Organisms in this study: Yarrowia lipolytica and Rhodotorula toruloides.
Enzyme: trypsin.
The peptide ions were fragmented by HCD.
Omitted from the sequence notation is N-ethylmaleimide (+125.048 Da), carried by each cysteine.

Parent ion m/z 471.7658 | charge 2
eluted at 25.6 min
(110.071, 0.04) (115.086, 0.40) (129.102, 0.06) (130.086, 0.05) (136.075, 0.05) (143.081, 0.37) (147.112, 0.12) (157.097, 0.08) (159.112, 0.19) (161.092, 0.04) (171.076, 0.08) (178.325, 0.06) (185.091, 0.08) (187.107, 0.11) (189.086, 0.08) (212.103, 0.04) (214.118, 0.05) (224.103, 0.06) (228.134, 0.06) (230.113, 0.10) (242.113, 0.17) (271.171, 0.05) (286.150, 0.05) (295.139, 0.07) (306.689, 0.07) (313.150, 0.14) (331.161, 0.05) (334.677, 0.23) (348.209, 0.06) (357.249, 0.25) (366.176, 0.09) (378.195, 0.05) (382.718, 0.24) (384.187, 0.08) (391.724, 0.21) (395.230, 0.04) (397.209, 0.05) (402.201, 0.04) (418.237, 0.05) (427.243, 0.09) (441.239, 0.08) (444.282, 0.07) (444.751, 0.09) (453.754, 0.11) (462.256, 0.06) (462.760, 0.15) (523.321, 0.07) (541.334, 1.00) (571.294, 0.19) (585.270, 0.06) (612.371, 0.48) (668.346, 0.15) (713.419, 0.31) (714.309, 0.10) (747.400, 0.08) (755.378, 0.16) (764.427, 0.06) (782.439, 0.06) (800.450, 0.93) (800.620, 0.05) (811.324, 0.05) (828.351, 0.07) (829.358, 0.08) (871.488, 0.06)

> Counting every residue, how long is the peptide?
Peptide length = 10 residues.

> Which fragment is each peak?
a2 (115.086) | y1-H2O (129.102) | y1-NH3 (130.086) | b2 (143.081) | y1 (147.112) | internal PS-CO (157.097) | internal ST-CO (161.092) | internal ST-H2O (171.076) | internal PS (185.091) | internal ST (189.086) | b3-H2O (212.103) | b3 (230.113) | y5++ (271.171) | y6++ (306.689) | b4-H2O (313.150) | b4 (331.161) | y7-H2O++ (348.209) | y3 (357.249) | b5-H2O (384.187) | y8-H2O++ (391.724) | internal PSPL (395.230) | b5 (402.201) | y9-H2O++ (427.243) | y4 (444.282) | precursor-H2O++ (462.760) | y5-H2O (523.321) | y5 (541.334) | y6 (612.371) | y7 (713.419) | y8-H2O (782.439) | y8 (800.450) | y9 (871.488)

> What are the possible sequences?
AASTAPSPLK
Estimated confidence: high

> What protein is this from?
Altered inheritance of mitochondria protein 41 (FGENESH: predicted gene_6.434, A0A0K3CK96, Rhodotorula toruloides), residues 63 to 72.

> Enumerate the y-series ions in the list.
y1, y3, y4, y5, y6, y7, y8 and y9.

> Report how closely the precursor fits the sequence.
We calculate m/z 471.7664, so the error is -1.2 ppm.

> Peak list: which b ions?
b2, b3, b4 and b5.